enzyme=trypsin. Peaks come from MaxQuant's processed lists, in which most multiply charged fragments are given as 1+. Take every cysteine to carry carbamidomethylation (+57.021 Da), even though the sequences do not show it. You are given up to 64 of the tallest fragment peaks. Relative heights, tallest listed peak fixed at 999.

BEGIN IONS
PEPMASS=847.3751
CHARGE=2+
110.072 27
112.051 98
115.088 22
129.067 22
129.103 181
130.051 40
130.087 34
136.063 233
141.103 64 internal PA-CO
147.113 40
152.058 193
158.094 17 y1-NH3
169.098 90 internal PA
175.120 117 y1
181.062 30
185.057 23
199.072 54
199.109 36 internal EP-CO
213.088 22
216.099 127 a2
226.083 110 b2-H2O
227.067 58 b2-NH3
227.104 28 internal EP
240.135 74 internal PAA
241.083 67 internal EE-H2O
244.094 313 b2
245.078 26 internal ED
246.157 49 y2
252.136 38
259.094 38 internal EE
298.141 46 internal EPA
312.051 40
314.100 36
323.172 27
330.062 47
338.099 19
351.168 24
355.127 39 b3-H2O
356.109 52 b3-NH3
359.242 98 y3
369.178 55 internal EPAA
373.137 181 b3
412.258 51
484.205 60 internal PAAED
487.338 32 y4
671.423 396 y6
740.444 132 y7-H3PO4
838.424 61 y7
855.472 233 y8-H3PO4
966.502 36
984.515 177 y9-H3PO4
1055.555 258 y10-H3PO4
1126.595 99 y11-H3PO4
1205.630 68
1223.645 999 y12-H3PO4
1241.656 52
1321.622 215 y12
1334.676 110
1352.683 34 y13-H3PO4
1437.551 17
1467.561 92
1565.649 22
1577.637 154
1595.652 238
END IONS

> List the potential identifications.
1. NEEPAAEDS(+79.97)PSKLAR, confident

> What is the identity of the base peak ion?
It is y12-H3PO4 at m/z 1223.645: the last 12 residues (PAAEDSPSKLAR), charge 1+ after loss of phosphoric acid.

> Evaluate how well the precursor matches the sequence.
Since the calculated m/z is 847.3751, the error works out to 0.0 ppm.

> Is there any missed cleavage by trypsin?
Missed after K12; count 1.

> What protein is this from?
Uncharacterized protein (A0A913X9C8), residues 49 to 63.